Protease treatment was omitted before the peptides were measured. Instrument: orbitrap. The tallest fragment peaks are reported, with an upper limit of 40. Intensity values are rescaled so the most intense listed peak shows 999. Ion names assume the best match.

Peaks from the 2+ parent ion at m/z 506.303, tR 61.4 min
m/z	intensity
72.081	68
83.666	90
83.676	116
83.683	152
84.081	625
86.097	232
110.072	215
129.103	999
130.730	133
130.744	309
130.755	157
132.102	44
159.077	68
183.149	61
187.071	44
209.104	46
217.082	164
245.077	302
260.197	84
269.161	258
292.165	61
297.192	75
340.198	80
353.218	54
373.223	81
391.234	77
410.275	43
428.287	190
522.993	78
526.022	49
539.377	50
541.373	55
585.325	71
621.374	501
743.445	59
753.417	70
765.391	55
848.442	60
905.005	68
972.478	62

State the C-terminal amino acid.
It is leucine or isoleucine (L/I).

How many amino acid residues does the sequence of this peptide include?
It has 9 residues.

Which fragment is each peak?
132.102: y1, 269.161: y2, 340.198: y3, 621.374: y6, 292.165: b2, 391.234: b3, 743.445: b7, 373.223: b3-18, 353.218: int PAIA, 72.081: immonium V, 84.081: immonium K-17, 86.097: immonium L/I, 110.072: immonium H

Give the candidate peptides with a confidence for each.
KYVPAIAHL
Probability correct: 99%

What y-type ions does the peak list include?
y1, y2, y3 and y6.

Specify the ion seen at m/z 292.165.
The m/z 292.165 peak is b2, meaning the first 2 residues (KY), charge 1+.

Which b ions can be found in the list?
b2, b3 and b7.

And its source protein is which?
Probable serine carboxypeptidase CPVL (CPVL, Q9H3G5), residues 208 to 216.